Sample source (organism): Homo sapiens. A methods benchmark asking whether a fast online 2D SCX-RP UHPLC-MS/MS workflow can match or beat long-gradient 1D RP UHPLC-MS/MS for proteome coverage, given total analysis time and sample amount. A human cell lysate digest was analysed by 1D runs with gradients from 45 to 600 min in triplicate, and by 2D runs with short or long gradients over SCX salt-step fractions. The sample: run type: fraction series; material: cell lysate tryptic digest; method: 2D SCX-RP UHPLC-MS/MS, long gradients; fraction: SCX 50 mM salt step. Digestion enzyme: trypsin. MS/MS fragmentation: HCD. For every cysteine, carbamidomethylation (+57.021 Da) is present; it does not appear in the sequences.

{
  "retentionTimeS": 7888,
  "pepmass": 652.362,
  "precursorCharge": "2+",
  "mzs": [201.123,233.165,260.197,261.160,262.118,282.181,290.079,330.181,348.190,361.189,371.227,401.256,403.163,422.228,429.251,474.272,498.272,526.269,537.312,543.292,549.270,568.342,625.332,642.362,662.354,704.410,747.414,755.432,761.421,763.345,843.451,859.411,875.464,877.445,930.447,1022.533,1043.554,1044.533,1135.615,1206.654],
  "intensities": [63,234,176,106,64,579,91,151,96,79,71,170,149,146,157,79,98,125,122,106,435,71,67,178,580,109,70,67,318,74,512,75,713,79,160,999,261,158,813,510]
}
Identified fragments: y2 +IK at 260.20 | y4 +CE at 549.27 | y5 +L at 662.35 | y6 +V at 761.42 | y7 +N at 875.46 | y8 +F at 1022.53 | y9 +L at 1135.62 | y10 +A at 1206.65 | b3 +PAL at 282.18 | b4 +F at 429.25 | b5 +N at 543.29 | b6 +V at 642.36 | y3-H2O at 371.23 | b5-NH3 at 526.27 | b6-NH3 at 625.33 | a4 at 401.26 | internal LF-CO at 233.17 | internal LF at 261.16 | internal FN at 262.12 | internal CE at 290.08 | internal FNV at 361.19 | internal LCE at 403.16 | internal LFNV at 474.27
First choice: PALFNVLCEIK
Assignment confidence: 0.99
Modifications: only the fixed ones | Monoisotopic mass: 1302.7006 Da | Bond coverage: 8 of 10 | Protein: Pre-B-cell leukemia transcription factor 1 (PBX1, P40424) | Protein positions: 75-85 | Taxon: Homo sapiens | Order not fixed by the main ion series: C8-E9, I10-K11